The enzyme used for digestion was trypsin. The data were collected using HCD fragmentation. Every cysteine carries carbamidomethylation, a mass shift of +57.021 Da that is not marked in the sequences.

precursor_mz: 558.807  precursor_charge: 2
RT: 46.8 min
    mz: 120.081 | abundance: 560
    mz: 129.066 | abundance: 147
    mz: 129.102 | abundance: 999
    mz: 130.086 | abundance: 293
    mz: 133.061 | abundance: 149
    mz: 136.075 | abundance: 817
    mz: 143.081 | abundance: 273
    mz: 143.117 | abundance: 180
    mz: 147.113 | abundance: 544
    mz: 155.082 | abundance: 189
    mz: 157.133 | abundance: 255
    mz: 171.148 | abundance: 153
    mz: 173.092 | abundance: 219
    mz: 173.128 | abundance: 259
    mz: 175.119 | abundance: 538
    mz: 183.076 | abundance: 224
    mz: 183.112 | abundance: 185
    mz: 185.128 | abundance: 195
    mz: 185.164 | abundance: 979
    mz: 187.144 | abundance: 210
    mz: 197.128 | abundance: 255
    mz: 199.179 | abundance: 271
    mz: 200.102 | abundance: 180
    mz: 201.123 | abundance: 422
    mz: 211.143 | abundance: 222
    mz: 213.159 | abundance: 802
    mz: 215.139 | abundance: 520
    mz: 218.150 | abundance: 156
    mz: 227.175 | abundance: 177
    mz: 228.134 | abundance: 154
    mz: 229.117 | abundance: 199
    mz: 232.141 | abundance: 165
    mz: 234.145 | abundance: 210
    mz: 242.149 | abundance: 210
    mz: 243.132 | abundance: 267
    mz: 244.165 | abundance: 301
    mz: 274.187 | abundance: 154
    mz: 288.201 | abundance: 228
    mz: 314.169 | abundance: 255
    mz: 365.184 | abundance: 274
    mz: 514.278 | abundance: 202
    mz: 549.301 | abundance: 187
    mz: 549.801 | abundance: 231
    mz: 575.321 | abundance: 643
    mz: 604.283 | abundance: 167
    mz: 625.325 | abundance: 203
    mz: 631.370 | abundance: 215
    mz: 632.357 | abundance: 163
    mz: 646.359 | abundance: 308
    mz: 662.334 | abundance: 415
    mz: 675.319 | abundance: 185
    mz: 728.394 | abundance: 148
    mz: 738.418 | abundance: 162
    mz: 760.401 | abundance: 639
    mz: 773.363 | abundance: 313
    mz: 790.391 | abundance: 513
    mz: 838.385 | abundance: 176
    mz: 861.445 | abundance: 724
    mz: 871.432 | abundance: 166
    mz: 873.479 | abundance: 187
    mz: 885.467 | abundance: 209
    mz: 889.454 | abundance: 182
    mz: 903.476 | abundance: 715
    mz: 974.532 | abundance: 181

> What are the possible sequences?
* AALTNAPIMSK (prob. 99%)

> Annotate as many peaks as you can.
y1-H2O 129.102, y1-NH3 130.086, b2 143.081, y1 147.113, y2 234.145, y3 365.184, y10-H2O^2 514.278, parent-H2O^2 549.801, y5 575.321, y6 646.359, y7 760.401, y8 861.445, y9 974.532